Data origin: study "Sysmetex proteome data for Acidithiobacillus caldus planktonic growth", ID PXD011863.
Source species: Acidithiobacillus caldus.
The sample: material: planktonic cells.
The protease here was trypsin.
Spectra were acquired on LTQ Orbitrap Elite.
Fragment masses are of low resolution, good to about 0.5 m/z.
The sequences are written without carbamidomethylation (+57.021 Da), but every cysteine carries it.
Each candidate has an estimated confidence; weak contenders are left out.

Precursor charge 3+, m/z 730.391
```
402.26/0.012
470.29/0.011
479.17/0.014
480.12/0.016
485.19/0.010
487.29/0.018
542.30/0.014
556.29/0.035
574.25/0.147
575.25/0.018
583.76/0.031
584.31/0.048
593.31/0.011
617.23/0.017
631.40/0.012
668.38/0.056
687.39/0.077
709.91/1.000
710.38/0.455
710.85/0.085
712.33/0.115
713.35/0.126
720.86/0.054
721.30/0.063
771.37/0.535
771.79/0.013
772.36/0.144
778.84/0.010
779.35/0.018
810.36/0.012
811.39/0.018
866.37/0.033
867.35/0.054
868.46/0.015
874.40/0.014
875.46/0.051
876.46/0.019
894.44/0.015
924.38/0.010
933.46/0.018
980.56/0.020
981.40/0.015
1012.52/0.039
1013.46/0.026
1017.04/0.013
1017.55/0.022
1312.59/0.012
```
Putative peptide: RIAEWDPHTRPIVSEIGGR
Confidence in the match: fairly high, 90%
Elemental formula: C96H153N31O28
Monoisotopic mass: 2188.1501 Da
Matched intensity: 48%
Bonds covered: 2 of 18
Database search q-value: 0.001
Protein: DNA-directed RNA polymerase subunit beta' (rpoC, A0A1E7YXM4)
Residues: 1004-1022
Organism: Acidithiobacillus caldus
Order not fixed by the main ion series: R1-E4, W5-D6, P7-R19
Annotation: 574.25 = y15³⁺ | 583.76 = y11-H2O²⁺ | 709.91 = y13²⁺ | 771.37 = b6